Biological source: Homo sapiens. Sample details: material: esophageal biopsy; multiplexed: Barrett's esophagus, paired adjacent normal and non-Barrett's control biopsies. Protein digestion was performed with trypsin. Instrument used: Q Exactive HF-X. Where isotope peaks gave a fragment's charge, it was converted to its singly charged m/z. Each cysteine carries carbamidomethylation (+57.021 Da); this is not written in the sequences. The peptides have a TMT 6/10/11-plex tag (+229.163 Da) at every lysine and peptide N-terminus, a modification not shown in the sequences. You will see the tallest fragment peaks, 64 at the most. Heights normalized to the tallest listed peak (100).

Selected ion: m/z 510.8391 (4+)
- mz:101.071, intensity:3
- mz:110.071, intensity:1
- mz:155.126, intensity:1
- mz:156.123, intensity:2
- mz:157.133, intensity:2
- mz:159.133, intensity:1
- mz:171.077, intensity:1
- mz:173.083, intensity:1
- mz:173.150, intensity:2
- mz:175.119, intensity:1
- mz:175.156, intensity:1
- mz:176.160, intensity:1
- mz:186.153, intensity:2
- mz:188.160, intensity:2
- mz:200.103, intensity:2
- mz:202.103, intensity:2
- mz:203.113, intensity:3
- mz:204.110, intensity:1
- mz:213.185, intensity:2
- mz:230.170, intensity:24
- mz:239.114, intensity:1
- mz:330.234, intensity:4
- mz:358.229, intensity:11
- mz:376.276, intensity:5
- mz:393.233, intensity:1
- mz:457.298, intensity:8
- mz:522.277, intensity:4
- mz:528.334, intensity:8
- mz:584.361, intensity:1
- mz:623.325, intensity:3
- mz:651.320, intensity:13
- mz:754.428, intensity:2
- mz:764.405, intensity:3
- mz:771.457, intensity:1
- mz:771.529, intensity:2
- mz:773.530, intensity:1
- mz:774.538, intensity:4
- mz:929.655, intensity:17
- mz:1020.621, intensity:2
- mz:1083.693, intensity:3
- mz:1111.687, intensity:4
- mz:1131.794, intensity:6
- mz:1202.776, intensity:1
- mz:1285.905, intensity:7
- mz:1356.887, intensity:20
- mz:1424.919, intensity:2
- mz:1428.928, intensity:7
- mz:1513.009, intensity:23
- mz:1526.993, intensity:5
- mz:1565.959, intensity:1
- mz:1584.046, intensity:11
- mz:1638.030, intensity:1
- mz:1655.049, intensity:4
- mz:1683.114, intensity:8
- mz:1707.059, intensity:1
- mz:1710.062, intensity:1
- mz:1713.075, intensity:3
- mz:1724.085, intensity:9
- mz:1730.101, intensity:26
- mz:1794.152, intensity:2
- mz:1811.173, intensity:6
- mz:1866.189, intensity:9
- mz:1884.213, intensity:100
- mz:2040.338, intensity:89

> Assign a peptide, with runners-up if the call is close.
QVAPEKPVKK
Confidence in the match: confident

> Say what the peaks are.
ion	m/z
parent	2040.338
tag ion	230.170
y7	1513.009
y4	929.655
b1	358.229
y8	1584.046
b3	528.334
b2	457.298
y9	1683.114
y1	376.276
b6	1111.687
a1	330.234
immonium Q	101.071
a6	1083.693
b5	754.428
int PEK	584.361

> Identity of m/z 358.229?
m/z 358.229 = b1; the first residue (Q), charge 1+.

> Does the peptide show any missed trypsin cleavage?
The number of missed sites is 1: after K9.

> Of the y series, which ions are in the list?
y1, y4, y7, y8 and y9.

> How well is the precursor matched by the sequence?
The calculated m/z is 510.8392, so the error is -0.3 ppm.